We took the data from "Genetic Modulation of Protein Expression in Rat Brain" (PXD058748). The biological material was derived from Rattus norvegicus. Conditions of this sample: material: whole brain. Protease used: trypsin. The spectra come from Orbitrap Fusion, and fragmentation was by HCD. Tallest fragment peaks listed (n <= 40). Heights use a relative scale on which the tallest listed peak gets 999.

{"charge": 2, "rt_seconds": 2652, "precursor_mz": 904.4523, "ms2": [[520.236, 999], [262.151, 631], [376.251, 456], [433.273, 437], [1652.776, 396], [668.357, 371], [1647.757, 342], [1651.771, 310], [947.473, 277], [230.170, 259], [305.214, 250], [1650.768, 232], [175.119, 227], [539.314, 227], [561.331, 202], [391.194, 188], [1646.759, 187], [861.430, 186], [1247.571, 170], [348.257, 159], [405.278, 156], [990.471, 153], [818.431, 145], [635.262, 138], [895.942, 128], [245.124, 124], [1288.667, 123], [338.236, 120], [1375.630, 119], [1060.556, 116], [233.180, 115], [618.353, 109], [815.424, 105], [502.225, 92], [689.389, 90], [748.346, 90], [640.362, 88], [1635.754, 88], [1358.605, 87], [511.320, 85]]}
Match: (tmtpro)-QQGAEELLDEESR
Match confidence: 99%
Modifications: a TMTpro tag on the N-terminus
Calculated mass: 1806.8920 Da
Precursor error: -1.1 ppm
Share of listed intensity explained: 60%
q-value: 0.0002
Source protein: Coiled-coil domain-containing protein 93 (Ccdc93, Q5BJT7)
Taxon: Rattus norvegicus
Measured neutral mass: 1806.890 Da
Peaks accounted for: 175.12 = y1, 245.12 = y2-17, 262.15 = y2, 305.21 = tag ion, 391.19 = y3, 405.28 = a1, 433.27 = b1, 502.23 = y4-18, 520.24 = y4, 561.33 = b2, 618.35 = b3, 635.26 = y5, 689.39 = b4, 748.35 = y6, 818.43 = b5, 861.43 = y7, 895.94 = precursor-17^2, 947.47 = b6, 990.47 = y8, 1060.56 = b7, 1247.57 = y11, 1288.67 = b9, 1358.61 = y12-17, 1375.63 = y12